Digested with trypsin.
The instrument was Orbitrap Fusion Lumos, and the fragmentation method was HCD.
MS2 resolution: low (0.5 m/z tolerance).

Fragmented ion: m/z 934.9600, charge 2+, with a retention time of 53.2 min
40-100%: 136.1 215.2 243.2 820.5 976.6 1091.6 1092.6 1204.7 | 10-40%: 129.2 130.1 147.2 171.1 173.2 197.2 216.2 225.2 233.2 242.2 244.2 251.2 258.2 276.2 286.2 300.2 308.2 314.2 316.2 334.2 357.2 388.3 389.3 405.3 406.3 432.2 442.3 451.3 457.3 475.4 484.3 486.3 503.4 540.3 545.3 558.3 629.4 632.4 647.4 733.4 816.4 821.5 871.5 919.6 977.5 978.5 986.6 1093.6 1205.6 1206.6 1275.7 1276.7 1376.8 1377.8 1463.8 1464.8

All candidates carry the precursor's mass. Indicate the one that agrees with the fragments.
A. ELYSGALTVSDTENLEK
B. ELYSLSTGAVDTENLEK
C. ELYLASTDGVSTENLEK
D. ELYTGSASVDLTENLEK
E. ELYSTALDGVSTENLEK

Candidate E.

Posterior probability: 0.99
Ions assigned:
- y1-H2O, 129.2
- imm Y, 136.1
- y1, 147.2
- a2, 215.2
- b2-H2O, 225.2
- b2, 243.2
- y2-H2O, 258.2
- y2, 276.2
- b3-H2O, 388.3
- y3, 389.3
- b3, 406.3
- b4-H2O, 475.4
- y4-NH3, 486.3
- y4, 503.4
- y5, 632.4
- b6-H2O, 647.4
- y6, 733.4
- y7, 820.5
- y7 isotope, 821.5
- y8, 919.6
- y9, 976.6
- y9 isotope, 977.5
- y10, 1091.6
- y10 isotope, 1092.6
- y11, 1204.7
- y11 isotope, 1205.6
- y12, 1275.7
- y12 isotope, 1276.7
- y13, 1376.8
- y13 isotope, 1377.8
- y14, 1463.8
- y14 isotope, 1464.8